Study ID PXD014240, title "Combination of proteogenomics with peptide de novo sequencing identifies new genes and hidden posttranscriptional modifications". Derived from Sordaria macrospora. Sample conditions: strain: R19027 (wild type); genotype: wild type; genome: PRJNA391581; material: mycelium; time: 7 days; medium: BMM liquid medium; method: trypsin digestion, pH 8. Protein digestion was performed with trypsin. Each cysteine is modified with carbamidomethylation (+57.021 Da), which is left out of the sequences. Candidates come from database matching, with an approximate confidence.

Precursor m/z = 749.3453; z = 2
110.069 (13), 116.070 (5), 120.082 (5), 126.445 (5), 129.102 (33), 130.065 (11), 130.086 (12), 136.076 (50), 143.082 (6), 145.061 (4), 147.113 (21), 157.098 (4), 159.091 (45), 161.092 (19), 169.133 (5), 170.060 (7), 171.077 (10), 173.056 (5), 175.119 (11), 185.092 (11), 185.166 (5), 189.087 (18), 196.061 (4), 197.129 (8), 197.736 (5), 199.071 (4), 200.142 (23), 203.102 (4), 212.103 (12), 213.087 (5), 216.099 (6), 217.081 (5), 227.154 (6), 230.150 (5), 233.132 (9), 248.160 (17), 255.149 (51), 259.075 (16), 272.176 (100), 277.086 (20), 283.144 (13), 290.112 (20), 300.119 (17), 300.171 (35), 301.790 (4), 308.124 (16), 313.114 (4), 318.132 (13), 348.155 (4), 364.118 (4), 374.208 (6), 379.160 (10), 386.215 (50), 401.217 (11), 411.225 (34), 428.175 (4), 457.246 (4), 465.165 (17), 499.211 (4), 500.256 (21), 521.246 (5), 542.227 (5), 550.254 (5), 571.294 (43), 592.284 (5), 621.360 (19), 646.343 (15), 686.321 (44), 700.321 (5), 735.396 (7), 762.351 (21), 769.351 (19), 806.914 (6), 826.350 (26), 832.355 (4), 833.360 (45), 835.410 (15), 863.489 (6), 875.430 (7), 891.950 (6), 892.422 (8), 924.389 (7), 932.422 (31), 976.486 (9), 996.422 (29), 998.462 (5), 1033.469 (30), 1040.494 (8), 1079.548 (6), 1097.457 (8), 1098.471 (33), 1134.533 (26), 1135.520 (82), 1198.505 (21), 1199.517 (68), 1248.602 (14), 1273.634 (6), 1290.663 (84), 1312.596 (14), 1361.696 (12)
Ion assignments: 175.119 [y1 +R], 386.215 [y3 +PN], 500.256 [y4 +N], 571.294 [y5 +A], 686.321 [y6 +D], 833.360 [y7 +M[+15.9949]], 996.422 [y8 +Y], 1097.457 [y9 +T], 1198.505 [y10 +T], 300.171 [b2 +WL], 401.217 [b3 +T], 932.422 [y8-CH4SO], 1033.469 [y9-CH4SO], 272.176 [a2], 136.076 [imm. Y], 159.091 [imm. W]
First choice: WLTTYM[+15.9949]DANPNR
Estimated confidence: confident
Formula: C65H96N18O21S | Theoretical neutral mass: 1496.6718 Da | Precursor mass error: +2.8 ppm | Intensity explained: 34% | Bond coverage: 9 of 11 | Protein match: Transcription elongation factor Spt6 (SMACR_06525, A0A8S8ZCZ9) | Protein positions: 1324-1335 | Observed mass: 1496.676 Da | Order not shown by the fragments: W1-L2, P10-N11
Probably mixed in: TSEM[+15.9949]IGSYAPNTDKNPIYTK, charge 3, m/z 749.36; its peaks: 147.113 [y1], 189.087 [b2], 248.160 [y2], 318.132 [b3], 411.225 [y3], 465.165 [b4], 621.360 [y5], 1290.663 [y11], 1361.696 [y12]